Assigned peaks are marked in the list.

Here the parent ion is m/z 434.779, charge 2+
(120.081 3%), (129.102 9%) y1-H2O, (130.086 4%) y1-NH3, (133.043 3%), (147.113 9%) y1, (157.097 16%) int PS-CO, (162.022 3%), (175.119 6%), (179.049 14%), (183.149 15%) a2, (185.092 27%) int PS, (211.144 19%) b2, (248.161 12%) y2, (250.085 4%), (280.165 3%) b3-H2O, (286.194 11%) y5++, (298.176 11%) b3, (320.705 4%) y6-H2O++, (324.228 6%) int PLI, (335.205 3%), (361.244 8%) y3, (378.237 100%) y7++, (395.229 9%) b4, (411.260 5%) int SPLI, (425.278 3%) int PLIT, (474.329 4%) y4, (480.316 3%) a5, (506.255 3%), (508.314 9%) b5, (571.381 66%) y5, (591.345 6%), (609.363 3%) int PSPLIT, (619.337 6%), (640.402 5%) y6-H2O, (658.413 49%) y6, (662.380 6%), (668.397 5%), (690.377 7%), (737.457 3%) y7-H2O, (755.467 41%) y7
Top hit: LPSPLITK, probability 99%
Formula: C41H73N9O11
Bond coverage: 7 of 7
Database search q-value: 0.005
Peptide ends: one end was not made by the enzyme

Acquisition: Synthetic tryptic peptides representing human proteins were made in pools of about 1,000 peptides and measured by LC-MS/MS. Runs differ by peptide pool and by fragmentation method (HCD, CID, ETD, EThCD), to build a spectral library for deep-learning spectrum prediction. Sample conditions: run type: standard; material: synthetic tryptic peptide pool. Instrument: Orbitrap Fusion ETD (fragmentation by HCD). Origin: chemical peptide synthesis.